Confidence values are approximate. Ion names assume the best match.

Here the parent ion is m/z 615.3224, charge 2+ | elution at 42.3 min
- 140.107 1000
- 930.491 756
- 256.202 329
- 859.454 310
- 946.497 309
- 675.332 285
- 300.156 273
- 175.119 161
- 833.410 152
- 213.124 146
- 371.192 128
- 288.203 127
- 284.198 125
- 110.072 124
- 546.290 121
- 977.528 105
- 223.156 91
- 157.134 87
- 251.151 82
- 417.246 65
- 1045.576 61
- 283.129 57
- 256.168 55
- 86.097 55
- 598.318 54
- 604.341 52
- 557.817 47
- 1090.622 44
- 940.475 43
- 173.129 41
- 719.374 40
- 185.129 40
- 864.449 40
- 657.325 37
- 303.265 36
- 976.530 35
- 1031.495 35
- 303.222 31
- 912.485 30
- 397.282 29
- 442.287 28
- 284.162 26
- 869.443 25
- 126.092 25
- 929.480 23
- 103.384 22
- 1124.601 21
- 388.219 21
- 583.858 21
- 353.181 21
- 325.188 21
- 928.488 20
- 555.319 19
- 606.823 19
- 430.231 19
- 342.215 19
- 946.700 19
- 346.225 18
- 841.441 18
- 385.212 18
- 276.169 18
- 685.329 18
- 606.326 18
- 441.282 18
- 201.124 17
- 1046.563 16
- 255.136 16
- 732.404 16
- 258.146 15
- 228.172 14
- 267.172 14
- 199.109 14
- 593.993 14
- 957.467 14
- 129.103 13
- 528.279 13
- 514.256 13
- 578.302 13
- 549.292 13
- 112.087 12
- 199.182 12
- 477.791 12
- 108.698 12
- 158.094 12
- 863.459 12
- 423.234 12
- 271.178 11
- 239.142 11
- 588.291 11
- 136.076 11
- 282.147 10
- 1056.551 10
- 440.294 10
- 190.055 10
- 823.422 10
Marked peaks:
* 175.12 = y(1)
* 288.20 = y(2)
* 417.25 = y(3)
* 546.29 = y(4)
* 675.33 = y(5)
* 859.45 = y(7)
* 430.23 = y(7)²⁺
* 371.19 = b(3)
* 555.32 = b(5)
* 158.09 = y(1)-NH3
* 271.18 = y(2)-NH3
* 528.28 = y(4)-H2O
* 657.33 = y(5)-H2O
* 841.44 = y(7)-H2O
* 353.18 = b(3)-H2O
* 86.10 = imm(L/I)
* 112.09 = imm(R-NH3)
Proposed peptide: ELQALEEELR
Est. probability: 0.99
Other candidates: none
Mass error: +0.3 ppm
Matched intensity: 22%
Bonds covered: 6 of 9
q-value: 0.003
Taxon: Homo sapiens
Observed mass: 1228.630 Da
Order not shown by the fragments: E1-Q3, A4-L5

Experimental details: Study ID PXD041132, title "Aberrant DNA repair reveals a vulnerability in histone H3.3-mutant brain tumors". The analysed material came from Homo sapiens. The sample: strain: U2OS; material: cells (histone gel bands from total extract). Proteolysis: trypsin. How were the spectra acquired? On Q Exactive HF, using HCD.